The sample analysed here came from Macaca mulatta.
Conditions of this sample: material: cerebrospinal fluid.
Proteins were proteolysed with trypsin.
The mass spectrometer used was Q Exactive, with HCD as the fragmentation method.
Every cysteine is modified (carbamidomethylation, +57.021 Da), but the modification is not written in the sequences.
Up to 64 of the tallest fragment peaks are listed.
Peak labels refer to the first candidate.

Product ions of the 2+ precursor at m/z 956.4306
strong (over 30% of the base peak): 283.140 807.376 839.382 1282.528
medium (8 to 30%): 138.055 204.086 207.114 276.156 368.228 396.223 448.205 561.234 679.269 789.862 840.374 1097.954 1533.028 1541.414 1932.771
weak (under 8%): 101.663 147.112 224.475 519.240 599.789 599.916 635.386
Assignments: y15²⁺ (839.382), internal PGQ (283.140), y11 (1282.528), y15-CH4SO²⁺ (807.376), a2 (207.114), y6 (679.269), y4 (448.205), y2 (276.156), internal PGQI (396.223), y5 (519.240), y1 (147.112)
Proposed peptide: AYPGQITQNM(+15.99)LCAGDEK - 0.90
Mods: oxidation on M10; Calculated mass: 1910.8502 Da; Cleavages seen: 7 of 16; Protein match: Kallikrein-6 isoform A preproprotein (KLK6, F6XIP4); Position in protein: 171-187; Organism: Macaca mulatta; Neutral mass: 1910.847 Da